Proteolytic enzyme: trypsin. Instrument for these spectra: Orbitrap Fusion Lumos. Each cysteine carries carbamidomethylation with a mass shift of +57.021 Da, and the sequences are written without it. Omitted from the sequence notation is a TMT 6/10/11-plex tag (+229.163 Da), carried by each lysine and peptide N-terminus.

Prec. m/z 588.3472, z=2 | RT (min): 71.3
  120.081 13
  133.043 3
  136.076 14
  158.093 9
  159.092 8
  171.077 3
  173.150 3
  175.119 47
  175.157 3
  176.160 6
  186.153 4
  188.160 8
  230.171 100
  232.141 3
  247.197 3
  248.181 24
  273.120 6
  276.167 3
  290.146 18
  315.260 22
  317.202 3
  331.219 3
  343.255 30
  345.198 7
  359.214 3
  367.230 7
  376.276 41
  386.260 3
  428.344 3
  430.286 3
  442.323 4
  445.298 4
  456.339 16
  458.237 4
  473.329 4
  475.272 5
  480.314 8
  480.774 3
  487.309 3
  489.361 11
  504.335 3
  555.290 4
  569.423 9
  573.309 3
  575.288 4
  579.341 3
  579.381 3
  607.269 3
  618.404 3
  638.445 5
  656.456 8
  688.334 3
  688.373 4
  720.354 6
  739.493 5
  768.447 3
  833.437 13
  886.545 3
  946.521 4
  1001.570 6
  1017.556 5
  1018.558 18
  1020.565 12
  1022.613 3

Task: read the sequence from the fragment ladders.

The precursor is at m/z 588.3472, its charge is 2+, and its neutral mass is 1174.680 Da.

y ions read from the C-terminal end; the starting point is water plus a proton (19.018):
y1 175.119: +156.101 = R
y2 290.146: +115.027 = D
y? 607.269: +317.123 = maybe M + W; order not shown
y? 720.354: +113.085 = L/I
y? 833.437: +113.083 = L/I
Step from the final y ion to the whole peptide (MH+): 342.25 = L/I with the terminal +229.16

b series, N-terminal residue first, counted from a proton (1.007):
b1 343.255: +342.248 = L/I with the terminal +229.16
b2 456.339: +113.084 = L/I
b3 569.423: +113.084 = L/I
b4 656.456: +87.033 = S
b6 886.545: +230.089 = maybe E + T, or M + V; order not shown
b7 1001.570: +115.025 = D
End of the b ladder to MH+ - H2O: 156.11 = R

Reading, N- to C-terminus: LLLS(230.089 Da)DR (unresolved stretches are given as masses). Any L could be I.

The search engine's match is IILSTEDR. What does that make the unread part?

Gap 230.089 -> TE (230.090)
Calculated mass 1174.676 Da; observed 1174.680 Da.

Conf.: 99%
Fragment assignments:
175.12  y1 +R
290.15  y2 +D
607.27  y5 +STE
720.35  y6 +L
833.44  y7 +I
343.26  b1 +I
456.34  b2 +I
569.42  b3 +L
656.46  b4 +S
886.55  b6 +TE
1001.57  b7 +D
158.09  y1-17
273.12  y2-17
638.45  b4-18
739.49  b5-18
315.26  a1
428.34  a2
579.34  prec-18^2
230.17  cleaved tag